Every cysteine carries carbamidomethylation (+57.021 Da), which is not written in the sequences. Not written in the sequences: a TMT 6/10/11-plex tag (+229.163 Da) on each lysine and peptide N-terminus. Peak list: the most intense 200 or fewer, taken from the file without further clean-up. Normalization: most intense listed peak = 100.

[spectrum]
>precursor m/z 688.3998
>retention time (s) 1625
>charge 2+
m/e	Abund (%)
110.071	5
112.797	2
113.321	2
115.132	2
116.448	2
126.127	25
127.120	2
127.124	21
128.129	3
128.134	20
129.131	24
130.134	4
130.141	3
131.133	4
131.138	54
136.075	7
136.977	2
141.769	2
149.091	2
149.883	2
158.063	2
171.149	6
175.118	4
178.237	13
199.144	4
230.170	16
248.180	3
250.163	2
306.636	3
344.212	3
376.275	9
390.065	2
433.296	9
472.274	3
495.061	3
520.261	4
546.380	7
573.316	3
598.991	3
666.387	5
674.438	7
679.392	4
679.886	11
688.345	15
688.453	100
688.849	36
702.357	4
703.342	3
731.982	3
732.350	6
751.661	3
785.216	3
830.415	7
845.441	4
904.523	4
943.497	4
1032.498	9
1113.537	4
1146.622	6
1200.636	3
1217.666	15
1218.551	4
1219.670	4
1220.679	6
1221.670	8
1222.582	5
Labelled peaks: 376.275 y1 +K, 433.296 y2 +G, 546.380 y3 +L, 674.438 y4 +Q, 904.523 y6 +TE, 344.212 b1 +N, 472.274 b2 +Q, 573.316 b3 +T, 702.357 b4 +E, 830.415 b5 +Q, 943.497 b6 +L, 679.392 parent-18^2+, 679.886 parent-17^2+, 230.170 tag ion, 126.127 reporter ion, 127.120 reporter ion, 127.124 reporter ion, 128.129 reporter ion, 128.134 reporter ion, 129.131 reporter ion, 130.134 reporter ion, 130.141 reporter ion, 131.133 reporter ion, 131.138 reporter ion
Matches:
  NQTEQLGK, probability 99%
Modifications: only the fixed ones | Bond coverage: 7 of 7 | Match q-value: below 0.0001 | Protein match: Saccharopine dehydrogenase (NAD(+), L-glutamate-forming) (AASS, A0ABI7W0N0) | Position in protein: 588-595 | Species: Felis catus | Precursor neutral mass: 1374.785 Da | Residues whose order the peaks leave open: none

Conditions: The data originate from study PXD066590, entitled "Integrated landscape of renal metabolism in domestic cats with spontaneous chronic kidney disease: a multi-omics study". The sample was prepared from Felis catus. Experimental condition: material: kidney cortex. Peptides were generated by digestion with trypsin. The experiment used Orbitrap Fusion Lumos as its mass spectrometer.